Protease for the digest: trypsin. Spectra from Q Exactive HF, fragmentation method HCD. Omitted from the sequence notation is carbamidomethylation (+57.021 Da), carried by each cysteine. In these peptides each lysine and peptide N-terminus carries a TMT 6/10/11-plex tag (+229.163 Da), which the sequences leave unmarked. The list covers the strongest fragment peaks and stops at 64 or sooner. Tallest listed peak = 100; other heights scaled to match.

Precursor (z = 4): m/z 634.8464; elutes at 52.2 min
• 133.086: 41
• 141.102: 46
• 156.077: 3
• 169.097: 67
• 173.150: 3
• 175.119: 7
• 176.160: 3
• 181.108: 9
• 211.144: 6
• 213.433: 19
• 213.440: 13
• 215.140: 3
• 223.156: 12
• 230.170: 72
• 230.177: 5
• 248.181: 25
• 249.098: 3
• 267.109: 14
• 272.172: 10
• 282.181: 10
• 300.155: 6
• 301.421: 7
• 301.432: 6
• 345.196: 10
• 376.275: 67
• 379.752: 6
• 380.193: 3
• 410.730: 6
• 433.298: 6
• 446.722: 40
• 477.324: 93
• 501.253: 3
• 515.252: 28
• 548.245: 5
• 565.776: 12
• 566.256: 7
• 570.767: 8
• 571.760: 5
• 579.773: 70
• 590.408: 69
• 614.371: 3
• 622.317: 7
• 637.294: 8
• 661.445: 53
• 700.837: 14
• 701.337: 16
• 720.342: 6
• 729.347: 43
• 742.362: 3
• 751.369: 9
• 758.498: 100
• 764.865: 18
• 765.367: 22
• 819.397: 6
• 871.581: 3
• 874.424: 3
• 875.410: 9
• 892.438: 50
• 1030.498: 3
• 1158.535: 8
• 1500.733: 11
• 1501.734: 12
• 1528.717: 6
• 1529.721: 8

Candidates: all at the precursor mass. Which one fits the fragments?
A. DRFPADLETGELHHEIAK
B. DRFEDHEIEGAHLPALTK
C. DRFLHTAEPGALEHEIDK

Candidate B: DRFEDHEIEGAHLPALTK.

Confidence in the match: 99%
Ions assigned: y(1) (376.275), y(2) (477.324), y(3) (590.408), y(4) (661.445), y(5) (758.498), y(5)(2+) (379.752), y(6) (871.581), b(1) (345.196), b(5) (892.438), b(5)(2+) (446.722), b(6)(2+) (515.252), b(7) (1158.535), b(7)(2+) (579.773), b(9)(2+) (700.837), b(10)(2+) (729.347), b(11) (1528.717), b(11)(2+) (764.865), b(5)-H2O (874.424), b(5)-NH3 (875.410), b(7)-H2O(2+) (570.767), b(10)-H2O(2+) (720.342), a(11) (1500.733), int. PA-CO (141.102), int. PA (169.097), int. LP (211.144), int. LT (215.140), int. HE-H2O (249.098), int. HE (267.109), int. LPA (282.181), int. IEG (300.155), int. HEI (380.193), int. RFED (548.245), cleaved tag (230.170), b(9)(2+) M+1 (701.337), b(11)(2+) M+1 (765.367), a(11) M+1 (1501.734), b(11) M+1 (1529.721)